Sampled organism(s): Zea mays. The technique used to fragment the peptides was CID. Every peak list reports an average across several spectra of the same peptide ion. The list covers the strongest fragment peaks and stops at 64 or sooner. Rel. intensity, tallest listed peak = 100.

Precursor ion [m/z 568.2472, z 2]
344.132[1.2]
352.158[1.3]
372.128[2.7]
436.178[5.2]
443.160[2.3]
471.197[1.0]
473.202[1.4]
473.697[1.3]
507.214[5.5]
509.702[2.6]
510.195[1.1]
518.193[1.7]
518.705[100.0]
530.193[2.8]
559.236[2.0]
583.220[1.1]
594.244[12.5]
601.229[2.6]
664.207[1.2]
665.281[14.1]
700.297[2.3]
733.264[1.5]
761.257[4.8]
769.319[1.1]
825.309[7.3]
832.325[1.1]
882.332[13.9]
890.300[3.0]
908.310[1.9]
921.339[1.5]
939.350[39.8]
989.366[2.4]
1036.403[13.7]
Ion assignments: int. PGGC(cam) (372.13); y3 (436.18); int. PGGC(cam)A (443.16); b5 (471.20); y4 (507.21); y10-H2O++ (509.70); y10-NH3++ (510.20); y10++ (518.71); int. PGGC(cam)AS (530.19); p-H2O++ (559.24); y5 (594.24); y6 (665.28); b8 (700.30); y7 (825.31); y8 (882.33); y9-H2O (921.34); y9 (939.35); b10 (989.37); y10 (1036.40)
Suggested sequence: VPGGC(cam)ASAC(cam)EK
Probability correct: 99%
Close rivals: n/a
Modified residues: carbamidomethylation on C5 and carbamidomethylation on C9
Intensity explained: 90%
Residues the ladder does not order: C9-E10